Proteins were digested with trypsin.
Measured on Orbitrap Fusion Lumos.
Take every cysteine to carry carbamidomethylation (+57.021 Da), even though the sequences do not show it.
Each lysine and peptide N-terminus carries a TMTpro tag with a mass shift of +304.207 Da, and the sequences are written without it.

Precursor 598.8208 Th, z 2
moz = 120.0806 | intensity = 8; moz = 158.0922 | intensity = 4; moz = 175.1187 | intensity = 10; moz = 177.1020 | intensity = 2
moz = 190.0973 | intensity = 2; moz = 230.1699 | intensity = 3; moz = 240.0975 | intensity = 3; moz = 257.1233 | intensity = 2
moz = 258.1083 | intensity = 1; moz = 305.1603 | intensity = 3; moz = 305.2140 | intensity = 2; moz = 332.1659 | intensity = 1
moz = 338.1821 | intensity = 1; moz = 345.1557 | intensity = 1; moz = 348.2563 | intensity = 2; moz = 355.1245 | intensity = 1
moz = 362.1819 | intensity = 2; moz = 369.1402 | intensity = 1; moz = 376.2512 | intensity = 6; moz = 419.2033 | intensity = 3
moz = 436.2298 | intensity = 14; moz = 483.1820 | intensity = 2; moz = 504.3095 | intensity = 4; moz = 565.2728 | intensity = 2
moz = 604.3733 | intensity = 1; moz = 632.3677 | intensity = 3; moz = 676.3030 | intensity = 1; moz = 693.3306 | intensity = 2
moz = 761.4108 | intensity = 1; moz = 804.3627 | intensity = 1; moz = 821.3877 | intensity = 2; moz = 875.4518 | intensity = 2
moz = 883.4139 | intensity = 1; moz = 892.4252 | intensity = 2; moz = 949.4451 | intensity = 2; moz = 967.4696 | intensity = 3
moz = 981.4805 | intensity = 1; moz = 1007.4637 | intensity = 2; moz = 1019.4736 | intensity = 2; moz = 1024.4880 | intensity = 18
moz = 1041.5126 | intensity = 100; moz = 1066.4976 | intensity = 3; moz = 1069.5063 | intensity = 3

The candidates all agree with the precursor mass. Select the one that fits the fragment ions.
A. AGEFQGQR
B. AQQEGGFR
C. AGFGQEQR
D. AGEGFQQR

It is B, AQQEGGFR. Number of matched b and y ions: 3 for A, 10 for B, 3 for C and 3 for D.

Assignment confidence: very strong
Labelled peaks:
mz,ion
436.2298,y4
175.1187,y1
120.0806,Imm-F
376.2512,b1
504.3095,b2
158.0922,y1-NH3
305.1603,y2-NH3
632.3677,b3
419.2033,y4-NH3
875.4518,b6
821.3877,y7
305.2140,tag ion
565.2728,y5
693.3306,y6
348.2563,a1
362.1819,y3-NH3
761.4108,b4
676.3030,y6-NH3
604.3733,a3
804.3627,y7-NH3